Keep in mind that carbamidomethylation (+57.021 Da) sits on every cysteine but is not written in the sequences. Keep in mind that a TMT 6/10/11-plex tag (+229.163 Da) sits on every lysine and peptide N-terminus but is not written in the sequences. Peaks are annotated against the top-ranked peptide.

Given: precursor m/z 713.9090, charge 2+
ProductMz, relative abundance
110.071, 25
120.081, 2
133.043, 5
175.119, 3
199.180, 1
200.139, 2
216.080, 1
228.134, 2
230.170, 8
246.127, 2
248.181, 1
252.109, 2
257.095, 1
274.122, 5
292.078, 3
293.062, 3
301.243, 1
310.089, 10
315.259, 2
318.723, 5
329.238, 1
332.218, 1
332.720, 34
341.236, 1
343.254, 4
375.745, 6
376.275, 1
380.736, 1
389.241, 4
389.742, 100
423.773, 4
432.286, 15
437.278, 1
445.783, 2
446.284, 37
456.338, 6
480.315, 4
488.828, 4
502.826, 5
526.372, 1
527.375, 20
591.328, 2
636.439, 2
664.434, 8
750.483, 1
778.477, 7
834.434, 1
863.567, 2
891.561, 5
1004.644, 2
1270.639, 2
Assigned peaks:
389.742 b5(2+)
446.284 b6(2+)
110.071 immonium H
527.375 b3
310.089 y2
230.170 cleaved tag
664.434 b4
778.477 b5
456.338 b2
502.826 b7(2+)
274.122 internal LC
891.561 b6
133.043 immonium C(cam)
343.254 b1
292.078 y2-H2O
200.139 internal NL-CO
1004.644 b7
252.109 internal HN
228.134 internal NL
246.127 internal LC-CO
636.439 a4
315.259 a1
863.567 a6
437.278 b6-H2O(2+)
380.736 b5-H2O(2+)
750.483 a5
Putative peptide: ILAHNLILCM, leaning / ILAHNIILCM, doubtful

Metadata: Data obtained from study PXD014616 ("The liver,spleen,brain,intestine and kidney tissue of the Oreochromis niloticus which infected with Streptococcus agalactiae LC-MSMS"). Sample from Oreochromis niloticus niloticus. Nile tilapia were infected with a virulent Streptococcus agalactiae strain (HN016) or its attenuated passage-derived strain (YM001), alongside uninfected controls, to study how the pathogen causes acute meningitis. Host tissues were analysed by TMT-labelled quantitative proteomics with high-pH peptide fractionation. Recorded for this sample: fraction: 10. Peptides were generated by digestion with trypsin. Instrument: Q Exactive; fragmentation: HCD.